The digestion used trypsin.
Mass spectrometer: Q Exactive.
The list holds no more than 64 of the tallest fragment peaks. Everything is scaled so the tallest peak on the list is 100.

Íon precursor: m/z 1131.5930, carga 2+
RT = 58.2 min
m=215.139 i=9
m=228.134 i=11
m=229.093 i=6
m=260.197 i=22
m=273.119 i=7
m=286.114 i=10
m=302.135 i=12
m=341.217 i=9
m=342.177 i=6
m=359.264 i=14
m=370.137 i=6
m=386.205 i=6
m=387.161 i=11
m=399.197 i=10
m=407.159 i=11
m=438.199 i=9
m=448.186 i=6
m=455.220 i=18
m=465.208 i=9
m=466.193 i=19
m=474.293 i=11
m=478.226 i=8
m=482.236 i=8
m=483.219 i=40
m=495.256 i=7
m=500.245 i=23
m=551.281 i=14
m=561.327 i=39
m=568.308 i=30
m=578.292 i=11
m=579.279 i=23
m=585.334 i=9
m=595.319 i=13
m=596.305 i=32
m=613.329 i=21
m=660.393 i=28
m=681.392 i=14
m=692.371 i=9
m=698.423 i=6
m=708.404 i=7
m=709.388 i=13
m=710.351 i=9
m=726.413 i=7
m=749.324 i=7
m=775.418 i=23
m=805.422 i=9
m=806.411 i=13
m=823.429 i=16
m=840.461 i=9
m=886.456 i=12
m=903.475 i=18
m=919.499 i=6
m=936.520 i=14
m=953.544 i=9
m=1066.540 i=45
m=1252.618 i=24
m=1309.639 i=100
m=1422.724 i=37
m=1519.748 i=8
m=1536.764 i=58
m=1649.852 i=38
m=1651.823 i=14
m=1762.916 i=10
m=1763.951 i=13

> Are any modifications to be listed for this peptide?
The answer is no.

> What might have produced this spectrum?
1. LTGNNLLNLGWYQDVSDVLK (firm)

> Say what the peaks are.
  260.197 y2
  359.264 y3
  474.293 y4
  561.327 y5
  660.393 y6
  775.418 y7
  903.475 y8
  1066.540 y9
  1252.618 y10
  1309.639 y11
  1422.724 y12
  1536.764 y13
  1649.852 y14
  215.139 b2
  386.205 b4
  500.245 b5
  613.329 b6
  726.413 b7
  840.461 b8
  953.544 b9
  886.456 y8-NH3
  1519.748 y13-NH3
  482.236 b5-H2O
  483.219 b5-NH3
  595.319 b6-H2O
  596.305 b6-NH3
  708.404 b7-H2O
  709.388 b7-NH3
  823.429 b8-NH3
  936.520 b9-NH3
  585.334 a6
  698.423 a7
  228.134 int NL
  229.093 int NN
  273.119 int TGN
  286.114 int GNN
  302.135 int DVS
  341.217 int NLL
  342.177 int NNL
  387.161 int TGNN
  399.197 int GNNL
  407.159 int YQD

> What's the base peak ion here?
At m/z 1309.639 the ion is y11, which denotes the last 11 residues (GWYQDVSDVLK), charge 1+.

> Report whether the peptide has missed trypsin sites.
None present.

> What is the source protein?
Alpha-1,4 glucan phosphorylase (malP, A0A2T9Q9U3), residues 74 to 93 (not unique: other genes encoding it, 4).

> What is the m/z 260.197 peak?
The identity of the m/z 260.197 peak is y2: the last 2 residues (LK), charge 1+.